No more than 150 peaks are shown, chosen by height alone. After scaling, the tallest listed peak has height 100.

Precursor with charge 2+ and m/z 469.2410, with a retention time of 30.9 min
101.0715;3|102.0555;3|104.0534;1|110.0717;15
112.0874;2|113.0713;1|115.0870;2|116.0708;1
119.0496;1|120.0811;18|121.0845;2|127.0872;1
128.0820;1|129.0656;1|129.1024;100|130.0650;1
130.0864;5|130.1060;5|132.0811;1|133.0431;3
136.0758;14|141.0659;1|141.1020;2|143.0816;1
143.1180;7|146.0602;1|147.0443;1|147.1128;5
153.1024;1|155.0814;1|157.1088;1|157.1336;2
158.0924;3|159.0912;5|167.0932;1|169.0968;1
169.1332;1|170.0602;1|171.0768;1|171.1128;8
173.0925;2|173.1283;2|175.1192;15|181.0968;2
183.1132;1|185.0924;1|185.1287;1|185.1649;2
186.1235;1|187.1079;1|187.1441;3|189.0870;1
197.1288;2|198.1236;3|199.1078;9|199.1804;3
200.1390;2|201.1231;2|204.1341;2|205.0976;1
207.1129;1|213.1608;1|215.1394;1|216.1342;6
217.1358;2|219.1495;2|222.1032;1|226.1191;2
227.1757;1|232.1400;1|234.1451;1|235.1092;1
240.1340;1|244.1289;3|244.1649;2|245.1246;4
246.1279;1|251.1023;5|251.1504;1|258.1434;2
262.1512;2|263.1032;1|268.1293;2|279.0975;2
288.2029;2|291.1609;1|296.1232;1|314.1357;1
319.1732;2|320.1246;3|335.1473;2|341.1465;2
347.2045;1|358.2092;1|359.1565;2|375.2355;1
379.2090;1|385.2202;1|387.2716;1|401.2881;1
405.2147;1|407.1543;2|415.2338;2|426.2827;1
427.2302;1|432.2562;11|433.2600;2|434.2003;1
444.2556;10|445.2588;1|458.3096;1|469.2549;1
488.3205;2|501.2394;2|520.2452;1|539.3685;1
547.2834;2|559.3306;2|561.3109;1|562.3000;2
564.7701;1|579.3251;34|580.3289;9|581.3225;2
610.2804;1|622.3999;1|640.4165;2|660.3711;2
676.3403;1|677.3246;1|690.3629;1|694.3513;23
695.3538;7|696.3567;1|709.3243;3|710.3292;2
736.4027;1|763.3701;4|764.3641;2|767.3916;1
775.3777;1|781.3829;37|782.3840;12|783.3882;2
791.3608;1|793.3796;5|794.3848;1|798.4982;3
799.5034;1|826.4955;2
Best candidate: (+57.02)-VSDFGLSR - 90%
Mods: carbamidomethylation on the N-terminus
Measured neutral mass: 936.467 Da
Order not shown by the fragments: none
Identified fragments:
- 175.1192: y1
- 262.1512: y2
- 375.2355: y3
- 432.2562: y4
- 579.3251: y5
- 694.3513: y6
- 781.3829: y7
- 244.1289: b2
- 359.1565: b3
- 763.3701: b7
- 157.1088: y1-H2O
- 158.0924: y1-NH3
- 245.1246: y2-NH3
- 358.2092: y3-NH3
- 415.2338: y4-NH3
- 561.3109: y5-H2O
- 562.3000: y5-NH3
- 677.3246: y6-NH3
- 764.3641: y7-NH3
- 226.1191: b2-H2O
- 341.1465: b3-H2O
- 129.1024: a1
- 216.1342: a2
- 143.1180: int(GL-CO)
- 171.1128: int(GL)
- 173.1283: int(LS-CO)
- 183.1132: int(LS-H2O)
- 201.1231: int(LS)
- 205.0976: int(FG)
- 235.1092: int(DF-CO)
- 240.1340: int(GLS-H2O)
- 258.1434: int(GLS)
- 263.1032: int(DF)
- 320.1246: int(DFG)
- 405.2147: int(FGLS)
- 407.1543: int(SDFG)
- 112.0874: imm. R-NH3
- 120.0811: imm. F
- 121.0845: imm. F 13C
- 130.1060: a1 13C
- 217.1358: a2 13C
- 246.1279: y2-NH3 13C
- 433.2600: y4 13C
- 580.3289: y5 13C
- 695.3538: y6 13C
- 696.3567: y6 13C2
- 782.3840: y7 13C
- 783.3882: y7 13C2

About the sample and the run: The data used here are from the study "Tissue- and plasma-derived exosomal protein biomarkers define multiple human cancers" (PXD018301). Species in the dataset: Homo sapiens and Mus musculus. For digestion, trypsin was used. MS2 fragmentation method: HCD.